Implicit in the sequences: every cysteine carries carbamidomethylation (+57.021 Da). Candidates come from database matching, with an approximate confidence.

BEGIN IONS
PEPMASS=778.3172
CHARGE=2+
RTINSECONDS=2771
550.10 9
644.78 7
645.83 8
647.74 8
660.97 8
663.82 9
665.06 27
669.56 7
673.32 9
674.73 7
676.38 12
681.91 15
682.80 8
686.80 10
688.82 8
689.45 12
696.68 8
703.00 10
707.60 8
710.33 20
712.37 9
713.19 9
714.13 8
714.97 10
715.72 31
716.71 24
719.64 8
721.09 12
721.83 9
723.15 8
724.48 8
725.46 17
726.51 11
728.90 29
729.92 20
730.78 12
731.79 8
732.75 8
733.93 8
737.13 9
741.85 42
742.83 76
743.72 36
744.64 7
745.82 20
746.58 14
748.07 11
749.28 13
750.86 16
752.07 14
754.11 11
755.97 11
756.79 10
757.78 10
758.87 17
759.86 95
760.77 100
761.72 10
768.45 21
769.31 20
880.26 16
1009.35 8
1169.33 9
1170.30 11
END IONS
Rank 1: CLLCESQDSGACR
Confidence: fair
Measured neutral mass: 1554.620 Da
Fragment ions:
m/z 880.26: y8
m/z 676.38: b5
m/z 1169.33: y10
m/z 550.10: y5
m/z 1009.35: y9

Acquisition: Material from Pieris rapae rapae was analysed. The sample: health: wild-caught adult male. Proteins were cut into peptides with trypsin. Peptides were fragmented with CID and the spectra were recorded on Orbitrap Fusion Lumos. The fragment scans are low resolution (about ±0.5 m/z).